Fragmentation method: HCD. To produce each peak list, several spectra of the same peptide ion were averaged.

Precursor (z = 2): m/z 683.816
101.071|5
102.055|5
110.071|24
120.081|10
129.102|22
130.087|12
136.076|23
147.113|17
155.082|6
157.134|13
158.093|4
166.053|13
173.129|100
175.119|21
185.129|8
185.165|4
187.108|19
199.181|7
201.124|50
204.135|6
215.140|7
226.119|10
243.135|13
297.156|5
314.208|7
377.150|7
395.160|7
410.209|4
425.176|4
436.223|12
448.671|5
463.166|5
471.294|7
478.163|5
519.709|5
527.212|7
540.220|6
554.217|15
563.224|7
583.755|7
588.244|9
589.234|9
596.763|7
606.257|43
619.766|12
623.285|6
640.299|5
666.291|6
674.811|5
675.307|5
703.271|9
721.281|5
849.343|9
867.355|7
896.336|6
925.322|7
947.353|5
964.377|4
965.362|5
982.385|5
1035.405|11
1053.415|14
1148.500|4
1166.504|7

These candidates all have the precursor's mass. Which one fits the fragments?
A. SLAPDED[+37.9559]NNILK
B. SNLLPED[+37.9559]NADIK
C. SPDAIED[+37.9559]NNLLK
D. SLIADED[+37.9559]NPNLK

Choice D (SLIADED[+37.9559]NPNLK). b and y ions with a match: 5 for A, 2 for B, 2 for C and 12 for D.

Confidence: 99%
Identified fragments:
147.11	y_1
471.29	y_4
867.36	y_7
982.39	y_8
1053.42	y_9
527.21	y_9 2+
1166.50	y_10
583.76	y_10 2+
640.30	y_11 2+
201.12	b_2
314.21	b_3
896.34	b_8
129.10	y_1-H2O
130.09	y_1-NH3
721.28	y_6-NH3
849.34	y_7-H2O
425.18	y_7-H2O 2+
964.38	y_8-H2O
965.36	y_8-NH3
1035.41	y_9-H2O
1148.50	y_10-H2O
173.13	a_2
674.81	precursor-H2O 2+
675.31	precursor-NH3 2+
157.13	internal IA-CO
185.13	internal IA
102.06	Imm-E